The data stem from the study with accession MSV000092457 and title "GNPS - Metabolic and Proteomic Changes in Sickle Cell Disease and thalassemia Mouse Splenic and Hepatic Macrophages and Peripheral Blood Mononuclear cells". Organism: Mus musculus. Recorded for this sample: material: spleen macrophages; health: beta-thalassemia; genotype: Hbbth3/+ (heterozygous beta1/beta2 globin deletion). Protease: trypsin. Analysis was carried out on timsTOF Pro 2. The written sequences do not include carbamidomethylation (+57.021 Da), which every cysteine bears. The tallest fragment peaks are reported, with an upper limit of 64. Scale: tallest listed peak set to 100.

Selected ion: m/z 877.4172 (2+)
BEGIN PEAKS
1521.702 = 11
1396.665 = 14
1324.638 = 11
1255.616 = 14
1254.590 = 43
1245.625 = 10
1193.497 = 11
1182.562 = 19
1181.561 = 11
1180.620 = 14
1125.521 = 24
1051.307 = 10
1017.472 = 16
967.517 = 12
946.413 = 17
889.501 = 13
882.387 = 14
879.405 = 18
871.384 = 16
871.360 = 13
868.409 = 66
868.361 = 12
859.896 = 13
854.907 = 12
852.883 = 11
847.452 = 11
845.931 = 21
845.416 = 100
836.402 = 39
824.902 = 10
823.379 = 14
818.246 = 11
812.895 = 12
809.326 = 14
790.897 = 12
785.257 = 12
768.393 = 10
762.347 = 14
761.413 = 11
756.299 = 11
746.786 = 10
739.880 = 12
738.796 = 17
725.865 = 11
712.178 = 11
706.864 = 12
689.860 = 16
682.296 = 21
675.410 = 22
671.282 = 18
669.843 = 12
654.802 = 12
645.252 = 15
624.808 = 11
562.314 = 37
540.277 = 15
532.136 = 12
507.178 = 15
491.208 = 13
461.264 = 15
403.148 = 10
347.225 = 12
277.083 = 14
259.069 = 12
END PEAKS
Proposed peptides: {"EM[Oxidation]TNDEKNTITNLSK": "90%"}
Modified residues: oxidation on M2 | Chemical formula: C70H120N20O30S | Monoisotopic mass: 1752.8200 Da | Error: -0.1 ppm | Explained intensity: 28% | Bonds covered: 6 of 14 | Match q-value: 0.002 | From protein: DNA topoisomerase 1 (Top1, Q04750) | Protein positions: 287-301 | Precursor neutral mass: 1752.820 Da
Ion assignments:
BEGIN PEAKS
1521.702 = 11 (unknown)
1396.665 = 14 (unknown)
1324.638 = 11 (unknown)
1255.616 = 14 (unknown)
1254.590 = 43 (unknown)
1245.625 = 10 (y11-NH3)
1193.497 = 11 (unknown)
1182.562 = 19 (unknown)
1181.561 = 11 (unknown)
1180.620 = 14 (unknown)
1125.521 = 24 (unknown)
1051.307 = 10 (unknown)
1017.472 = 16 (unknown)
967.517 = 12 (unknown)
946.413 = 17 (unknown)
889.501 = 13 (unknown)
882.387 = 14 (unknown)
879.405 = 18 (unknown)
871.384 = 16 (unknown)
871.360 = 13 (unknown)
868.409 = 66 (precursor-H2O²⁺)
868.361 = 12 (unknown)
859.896 = 13 (unknown)
854.907 = 12 (unknown)
852.883 = 11 (unknown)
847.452 = 11 (unknown)
845.931 = 21 (unknown)
845.416 = 100 (precursor-CH4SO²⁺)
836.402 = 39 (unknown)
824.902 = 10 (unknown)
823.379 = 14 (unknown)
818.246 = 11 (unknown)
812.895 = 12 (y14²⁺)
809.326 = 14 (unknown)
790.897 = 12 (unknown)
785.257 = 12 (unknown)
768.393 = 10 (unknown)
762.347 = 14 (unknown)
761.413 = 11 (unknown)
756.299 = 11 (unknown)
746.786 = 10 (unknown)
739.880 = 12 (unknown)
738.796 = 17 (unknown)
725.865 = 11 (unknown)
712.178 = 11 (unknown)
706.864 = 12 (unknown)
689.860 = 16 (unknown)
682.296 = 21 (unknown)
675.410 = 22 (y6)
671.282 = 18 (unknown)
669.843 = 12 (unknown)
654.802 = 12 (unknown)
645.252 = 15 (unknown)
624.808 = 11 (unknown)
562.314 = 37 (y5)
540.277 = 15 (unknown)
532.136 = 12 (unknown)
507.178 = 15 (unknown)
491.208 = 13 (unknown)
461.264 = 15 (y4)
403.148 = 10 (unknown)
347.225 = 12 (y3)
277.083 = 14 (b2)
259.069 = 12 (b2-H2O)
END PEAKS